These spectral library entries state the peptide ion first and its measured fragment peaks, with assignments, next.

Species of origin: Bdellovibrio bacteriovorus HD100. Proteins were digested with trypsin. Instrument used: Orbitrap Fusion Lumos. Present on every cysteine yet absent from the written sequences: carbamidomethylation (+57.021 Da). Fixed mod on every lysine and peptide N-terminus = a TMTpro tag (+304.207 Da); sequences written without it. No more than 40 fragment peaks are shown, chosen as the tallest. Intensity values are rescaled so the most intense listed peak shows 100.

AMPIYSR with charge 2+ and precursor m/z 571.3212
211.144	7	?
226.811	5	?
226.827	16	?
230.170	7	?
245.124	8	y2-NH3
262.151	5	y2
302.676	6	?
305.214	8	whole tag
342.183	6	int(MPI)
348.256	5	a1
374.206	10	int(PIY)
376.251	21	b1
388.288	5	?
408.187	19	y3-NH3
425.213	5	y3
451.320	6	?
507.291	54	b2
522.355	5	?
562.319	22	parent-H2O^2+
575.316	6	?
604.344	5	b3
618.323	18	y5-NH3
635.349	21	y5
689.430	8	a4
717.427	35	b4
749.361	6	y6-NH3
766.391	12	y6
776.466	7	?
776.971	8	?
837.428	7	?
880.490	6	b5
963.474	13	?
968.491	13	?
980.497	96	?
981.496	99	?
985.514	100	?
987.515	91	?
1010.491	6	?
1013.508	8	?
1015.511	13	?
Estimated confidence: 0.99

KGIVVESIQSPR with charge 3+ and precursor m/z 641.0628
226.822	16	?
230.170	9	?
233.181	4	?
255.145	12	y2-NH3
272.171	28	y2
305.214	5	whole tag
342.177	5	y3-NH3
359.202	5	y3
369.262	9	b1^2+
397.773	9	b2^2+
440.317	11	?
454.314	19	b3^2+
487.262	4	y4
503.849	18	b4^2+
541.271	5	?
553.384	9	b5^2+
617.904	11	b6^2+
652.415	6	b7-H2O^2+
661.421	15	b7^2+
687.376	18	y6
708.955	4	b8-H2O^2+
709.459	5	b8-H2O^2+ isotope
738.385	5	?
781.993	5	b9^2+
880.522	40	?
881.022	100	?
883.530	59	?
884.031	82	?
915.486	15	y8
1014.556	17	y9
1139.552	5	?
1184.661	17	y11
1528.868	6	?
1582.877	6	?
1598.899	17	?
1599.899	27	?
1601.902	22	?
1608.933	12	?
1609.933	15	?
1611.940	17	?
Estimated confidence: 0.99

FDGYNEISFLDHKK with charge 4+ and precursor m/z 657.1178
226.824	46	?
245.124	6	?
305.214	8	whole tag
358.207	6	?
420.243	14	?
425.182	8	?
449.229	16	?
451.319	23	y1
510.840	10	y3^2+
568.357	6	y4^2+
598.391	10	?
624.331	20	b3
624.898	6	y5^2+
634.372	14	?
640.314	9	?
648.358	15	?
669.424	13	?
698.435	6	y6^2+
741.949	15	y7^2+
747.455	14	?
782.504	9	?
787.394	14	b4
800.397	7	?
822.445	6	?
826.402	14	?
860.523	6	?
894.481	52	?
897.450	42	?
901.434	6	b5
939.487	15	?
943.574	8	?
1030.476	12	b6
1052.572	6	?
1135.555	11	?
1152.578	100	?
1157.595	31	?
1158.598	51	?
1180.576	6	?
1187.599	7	?
1321.754	6	?
Estimated confidence: 0.98

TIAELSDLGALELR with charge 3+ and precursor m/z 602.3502
120.081	4	?
136.075	3	?
175.119	8	y1
201.087	6	int(AE)
201.123	4	int(LS)
226.812	8	?
226.827	18	?
242.150	5	int(LGA)
271.177	5	y2-NH3
288.203	19	y2
295.696	4	?
298.140	5	int(LSD-H2O)
316.150	3	int(LSD)
331.196	5	?
360.216	5	?
396.715	9	?
406.262	14	b1
417.244	7	y3
451.320	9	?
460.275	3	?
491.352	4	a2
496.263	4	?
519.346	33	b2
530.328	12	y4
548.299	19	?
564.405	5	?
590.383	48	b3
634.334	8	?
658.387	77	y6
661.383	62	?
691.431	8	a4
719.426	100	b4
747.420	10	?
771.471	24	y7
792.423	29	?
832.507	7	b5
886.500	17	y8
973.530	20	y9
991.521	4	?
1034.568	16	b7
Estimated confidence: 0.99